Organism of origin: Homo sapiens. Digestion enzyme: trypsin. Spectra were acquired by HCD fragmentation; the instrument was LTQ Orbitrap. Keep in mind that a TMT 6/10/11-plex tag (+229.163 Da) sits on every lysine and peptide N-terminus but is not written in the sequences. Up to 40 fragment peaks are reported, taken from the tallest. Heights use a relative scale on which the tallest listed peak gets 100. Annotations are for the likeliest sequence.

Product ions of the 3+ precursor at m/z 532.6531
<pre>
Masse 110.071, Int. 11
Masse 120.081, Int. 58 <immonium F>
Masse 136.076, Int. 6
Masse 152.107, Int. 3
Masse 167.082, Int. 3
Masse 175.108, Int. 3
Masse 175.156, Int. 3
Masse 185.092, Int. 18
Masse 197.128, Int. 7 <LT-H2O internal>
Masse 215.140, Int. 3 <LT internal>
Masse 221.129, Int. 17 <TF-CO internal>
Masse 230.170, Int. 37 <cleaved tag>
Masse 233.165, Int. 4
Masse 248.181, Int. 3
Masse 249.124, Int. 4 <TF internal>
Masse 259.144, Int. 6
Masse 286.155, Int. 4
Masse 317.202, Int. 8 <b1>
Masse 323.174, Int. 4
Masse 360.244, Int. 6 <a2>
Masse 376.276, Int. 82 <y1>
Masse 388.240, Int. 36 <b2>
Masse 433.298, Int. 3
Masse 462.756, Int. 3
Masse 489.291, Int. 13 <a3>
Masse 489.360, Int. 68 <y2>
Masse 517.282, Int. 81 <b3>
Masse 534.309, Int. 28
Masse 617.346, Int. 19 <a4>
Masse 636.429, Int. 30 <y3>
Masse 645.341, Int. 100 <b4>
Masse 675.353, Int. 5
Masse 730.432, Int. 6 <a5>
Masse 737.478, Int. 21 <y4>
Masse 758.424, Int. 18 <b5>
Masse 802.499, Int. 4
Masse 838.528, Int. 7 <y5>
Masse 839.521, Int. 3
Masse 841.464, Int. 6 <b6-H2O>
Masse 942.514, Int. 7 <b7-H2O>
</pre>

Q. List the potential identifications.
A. {"SAEQLTTFLK": "99%"}

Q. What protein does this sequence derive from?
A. Protein furry homolog-like (FRYL, O94915), residues 1780 to 1789.

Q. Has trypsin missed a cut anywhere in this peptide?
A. No.